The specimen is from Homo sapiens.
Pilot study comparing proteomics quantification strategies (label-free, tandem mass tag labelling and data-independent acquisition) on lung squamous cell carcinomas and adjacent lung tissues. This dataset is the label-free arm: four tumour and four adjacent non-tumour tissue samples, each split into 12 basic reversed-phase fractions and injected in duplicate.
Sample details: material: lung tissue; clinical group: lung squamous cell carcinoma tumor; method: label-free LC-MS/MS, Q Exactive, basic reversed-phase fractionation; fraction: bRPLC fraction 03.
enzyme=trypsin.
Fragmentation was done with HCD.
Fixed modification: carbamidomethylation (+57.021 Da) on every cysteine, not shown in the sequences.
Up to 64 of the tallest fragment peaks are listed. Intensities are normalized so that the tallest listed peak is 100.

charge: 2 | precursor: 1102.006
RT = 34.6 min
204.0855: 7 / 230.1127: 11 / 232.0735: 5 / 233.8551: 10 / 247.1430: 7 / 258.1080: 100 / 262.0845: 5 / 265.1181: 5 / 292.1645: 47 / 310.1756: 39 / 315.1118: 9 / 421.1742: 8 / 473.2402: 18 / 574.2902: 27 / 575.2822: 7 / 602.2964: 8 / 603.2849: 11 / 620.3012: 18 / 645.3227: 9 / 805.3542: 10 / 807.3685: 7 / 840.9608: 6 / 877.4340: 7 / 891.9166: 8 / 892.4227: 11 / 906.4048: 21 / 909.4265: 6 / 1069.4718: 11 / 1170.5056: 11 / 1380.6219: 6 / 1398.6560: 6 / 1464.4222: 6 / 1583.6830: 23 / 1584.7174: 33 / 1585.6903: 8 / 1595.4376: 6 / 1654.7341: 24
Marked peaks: 310.1756 is y2+, 473.2402 is y3+, 574.2902 is y4+, 645.3227 is y5+, 805.3542 is y6+, 906.4048 is y7+, 1069.4718 is y8+, 1170.5056 is y9+, 1583.6830 is y13+, 1654.7341 is y14+, 891.9166 is y15++, 258.1080 is b2+, 421.1742 is b3+, 620.3012 is b5+, 1398.6560 is b12+, 292.1645 is y2-H2O+, 602.2964 is b5-H2O+, 603.2849 is b5-NH3+, 1380.6219 is b12-H2O+, 230.1127 is a2+, 232.0735 is int CA, 262.0845 is int TC, 265.1181 is int TY, 892.4227 is y15++ 13C
Peptide call: [Carbamyl]-DVYKAGEQVTYTCATYYK
Est. probability: 0.99
Elemental formula: C98H143N23O33S; Monoisotopic mass: 2201.9939 Da; Backbone bonds with an ion: 12 of 17; Protein: Complement factor H (CFH, P08603); Residues: 1006-1023; Organism: Homo sapiens; Observed mass: 2201.997 Da; Order taken from the database: D1-V2, G6-V9, Y17-K18